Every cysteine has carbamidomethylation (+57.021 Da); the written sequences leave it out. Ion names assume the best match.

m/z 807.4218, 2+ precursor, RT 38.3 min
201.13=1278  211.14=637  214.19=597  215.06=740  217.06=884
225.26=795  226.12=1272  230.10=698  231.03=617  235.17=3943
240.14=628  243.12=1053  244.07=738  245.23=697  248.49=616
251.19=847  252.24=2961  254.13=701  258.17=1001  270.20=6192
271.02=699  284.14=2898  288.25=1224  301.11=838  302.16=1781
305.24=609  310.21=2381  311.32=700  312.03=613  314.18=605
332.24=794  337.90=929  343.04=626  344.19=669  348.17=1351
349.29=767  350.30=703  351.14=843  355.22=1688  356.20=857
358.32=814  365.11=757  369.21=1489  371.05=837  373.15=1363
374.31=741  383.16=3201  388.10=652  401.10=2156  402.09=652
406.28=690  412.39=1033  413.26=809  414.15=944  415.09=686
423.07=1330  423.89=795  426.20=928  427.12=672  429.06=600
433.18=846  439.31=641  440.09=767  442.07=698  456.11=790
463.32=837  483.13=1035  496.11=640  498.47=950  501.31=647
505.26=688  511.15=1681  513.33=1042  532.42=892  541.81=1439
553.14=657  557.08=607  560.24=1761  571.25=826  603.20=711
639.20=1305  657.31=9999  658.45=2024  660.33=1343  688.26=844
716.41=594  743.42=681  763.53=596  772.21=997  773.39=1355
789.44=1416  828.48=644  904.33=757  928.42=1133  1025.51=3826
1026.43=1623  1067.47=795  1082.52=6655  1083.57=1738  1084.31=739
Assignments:
310.21 y2+ +YK
423.07 y3+ +L
560.24 y4+ +H
657.31 y5+ +P
772.21 y6+ +D
928.42 y8+ +GV
1025.51 y9+ +P
513.33 y9++
1082.52 y10+ +G
541.81 y10++
201.13 b2+ +VT
401.10 b4+ +SL
743.42 b8+
270.20 b3-H2O+
383.16 b4-H2O+
571.25 b6-H2O+
373.15 a4+
402.09 b4+ isotope
658.45 y5+ isotope
1026.43 y9+ isotope
1083.57 y10+ isotope
Plausible peptides:
#1 VTSLMGPGVDPHLYK, very high
Modified residues: none
Calculated mass: 1612.8283 Da
Cleavages seen: 11 of 14
Species: Bacillus subtilis
Observed mass: 1612.829 Da
Stretches of unproven order: V1-T2, S3-L4, Y14-K15

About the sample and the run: Sample source (organism): Bacillus subtilis subsp. subtilis NCIB 3610 = ATCC 6051 = DSM 10. Experimental condition: strain: NCIB 3610; material: pellicle biofilm cells; time: 28 h. Protease: trypsin. Fragmentation: HCD. MS2 resolution: low (0.5 m/z tolerance).